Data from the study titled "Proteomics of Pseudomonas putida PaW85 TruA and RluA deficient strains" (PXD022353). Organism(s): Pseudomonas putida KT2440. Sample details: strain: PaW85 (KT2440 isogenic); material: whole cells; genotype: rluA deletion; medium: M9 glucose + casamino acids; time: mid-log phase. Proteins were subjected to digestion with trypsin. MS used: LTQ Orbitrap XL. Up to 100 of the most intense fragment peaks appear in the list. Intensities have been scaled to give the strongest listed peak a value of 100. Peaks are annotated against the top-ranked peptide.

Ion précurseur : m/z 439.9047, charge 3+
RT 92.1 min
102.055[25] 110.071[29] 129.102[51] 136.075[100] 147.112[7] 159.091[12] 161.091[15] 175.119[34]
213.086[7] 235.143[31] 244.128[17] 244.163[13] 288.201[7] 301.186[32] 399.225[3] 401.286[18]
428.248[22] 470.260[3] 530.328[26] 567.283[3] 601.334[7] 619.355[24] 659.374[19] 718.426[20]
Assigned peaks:
175.119,y1 +R
288.201,y2 +I
401.286,y3 +L
530.328,y4 +E
659.374,y5 +E
244.128,b2 +DK
102.055,E immonium
Possible sequences:
- DKAGLSSEELIR - very strong
Modified residues: none; Theoretical neutral mass: 1316.6936 Da; Precursor error: -1.0 ppm; Intensity explained: 28%; Bond coverage: 6 of 11; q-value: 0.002; Protein match: Holliday junction branch migration complex subunit RuvA (ruvA, Q88NJ1); Residues: 185-196; Species: Pseudomonas putida